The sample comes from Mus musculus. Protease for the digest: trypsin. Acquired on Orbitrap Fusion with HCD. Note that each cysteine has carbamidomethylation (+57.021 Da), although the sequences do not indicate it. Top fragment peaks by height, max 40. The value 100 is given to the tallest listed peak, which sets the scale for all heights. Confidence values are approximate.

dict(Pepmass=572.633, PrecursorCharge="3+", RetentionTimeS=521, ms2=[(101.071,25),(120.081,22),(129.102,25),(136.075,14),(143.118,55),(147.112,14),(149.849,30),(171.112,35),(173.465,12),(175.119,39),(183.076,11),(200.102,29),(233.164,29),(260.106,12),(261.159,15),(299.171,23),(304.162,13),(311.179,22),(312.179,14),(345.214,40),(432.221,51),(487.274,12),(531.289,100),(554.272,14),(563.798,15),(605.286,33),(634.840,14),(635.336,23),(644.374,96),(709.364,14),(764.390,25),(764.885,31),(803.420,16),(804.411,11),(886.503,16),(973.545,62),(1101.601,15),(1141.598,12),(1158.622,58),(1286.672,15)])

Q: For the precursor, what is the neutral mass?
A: Neutral mass: 1714.877 Da; formula: (m/z − 1.00728) × 3.

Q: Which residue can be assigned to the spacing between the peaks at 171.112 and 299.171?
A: The gap comes to 128.059. The residue that fits is glutamine (Q), residue mass 128.059.

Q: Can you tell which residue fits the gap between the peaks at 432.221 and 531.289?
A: Spacing 99.068 -> valine (V), residue mass 99.068.

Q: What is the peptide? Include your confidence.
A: VAQMQGQSK(+114.04)IVQER (99%)

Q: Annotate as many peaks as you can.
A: 101.071 is imm(Q) | 143.118 is a2 | 171.112 is b2 | 175.119 is y1 | 200.102 is int. AQ | 260.106 is int. QM | 299.171 is b3 | 304.162 is y2 | 432.221 is y3 | 487.274 is y7++ | 531.289 is y4 | 634.840 is y10-H2O++ | 635.336 is y10-NH3++ | 644.374 is y5 | 709.364 is y11++ | 764.390 is y12-H2O++ | 764.885 is y12-NH3++ | 886.503 is y6 | 973.545 is y7 | 1101.601 is y8 | 1141.598 is y9-NH3 | 1158.622 is y9 | 1286.672 is y10

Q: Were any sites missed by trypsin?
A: No.